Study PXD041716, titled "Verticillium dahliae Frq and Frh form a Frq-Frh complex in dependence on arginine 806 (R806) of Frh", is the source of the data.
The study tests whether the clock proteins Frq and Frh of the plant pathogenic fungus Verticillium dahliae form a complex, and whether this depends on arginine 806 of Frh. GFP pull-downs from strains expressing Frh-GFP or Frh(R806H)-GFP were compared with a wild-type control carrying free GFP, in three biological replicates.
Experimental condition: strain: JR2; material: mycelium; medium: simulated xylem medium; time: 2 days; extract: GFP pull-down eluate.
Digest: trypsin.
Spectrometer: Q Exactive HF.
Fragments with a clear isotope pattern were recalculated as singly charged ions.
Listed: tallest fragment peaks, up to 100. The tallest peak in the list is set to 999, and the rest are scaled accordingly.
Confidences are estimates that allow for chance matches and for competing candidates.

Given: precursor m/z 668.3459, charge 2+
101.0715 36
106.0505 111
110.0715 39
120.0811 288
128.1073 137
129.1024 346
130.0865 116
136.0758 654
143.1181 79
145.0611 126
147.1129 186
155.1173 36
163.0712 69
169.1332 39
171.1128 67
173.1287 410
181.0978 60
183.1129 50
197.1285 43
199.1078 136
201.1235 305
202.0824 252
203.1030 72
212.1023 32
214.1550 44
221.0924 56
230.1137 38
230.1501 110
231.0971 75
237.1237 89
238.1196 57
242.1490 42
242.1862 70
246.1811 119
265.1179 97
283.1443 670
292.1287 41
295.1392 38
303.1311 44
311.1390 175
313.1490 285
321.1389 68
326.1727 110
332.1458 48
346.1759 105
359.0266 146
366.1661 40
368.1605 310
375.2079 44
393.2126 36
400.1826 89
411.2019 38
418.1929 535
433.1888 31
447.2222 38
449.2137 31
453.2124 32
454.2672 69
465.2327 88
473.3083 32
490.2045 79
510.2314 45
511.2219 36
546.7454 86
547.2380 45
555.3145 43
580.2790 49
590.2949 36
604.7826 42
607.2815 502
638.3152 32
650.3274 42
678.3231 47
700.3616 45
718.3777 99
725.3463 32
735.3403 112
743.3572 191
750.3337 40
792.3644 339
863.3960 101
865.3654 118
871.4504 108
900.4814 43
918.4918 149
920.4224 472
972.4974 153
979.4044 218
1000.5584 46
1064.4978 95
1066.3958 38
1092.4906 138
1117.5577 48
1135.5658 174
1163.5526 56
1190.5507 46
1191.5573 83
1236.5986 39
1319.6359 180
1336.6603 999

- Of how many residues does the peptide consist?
  The peptide has 13 residues.

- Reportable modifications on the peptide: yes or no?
  No, none to report.

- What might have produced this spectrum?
  VTYTKPVEPTGGS (prob. 99%)

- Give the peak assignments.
  136.0758 immonium Y, 418.1929 y5, 173.1287 a2, 201.1235 b2, 313.1490 internal PTGG, 202.0824 y3-H2O, 743.3572 y8, 1135.5658 y11, 972.4974 y10, 918.4918 b8, 145.0611 y2-H2O, 106.0505 y1, 326.1727 internal PVE, 871.4504 y9, 346.1759 b3-H2O, 400.1826 y5-H2O, 465.2327 b4, 163.0712 y2, 454.2672 internal KPVE, 321.1389 y4, 183.1129 b2-H2O, 1117.5577 y11-H2O, 547.2380 y6, 303.1311 y4-H2O, 900.4814 b8-H2O, 366.1661 internal TYT, 1236.5986 y12, 447.2222 b4-H2O, 393.2126 internal YTK, 725.3463 y8-H2O

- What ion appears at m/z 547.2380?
  The signal at m/z 547.2380 corresponds to y6, namely the last 6 residues (EPTGGS), charge 1+.

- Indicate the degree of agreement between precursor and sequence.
  The calculated m/z equals 668.3432; accordingly, the error equals +4.1 ppm.

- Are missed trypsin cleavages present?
  The peptide contains none.

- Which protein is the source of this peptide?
  Vacuolar protein sorting-associated protein 29 (BJF96_g6234, A0A366NGX4), residues 188 to 200.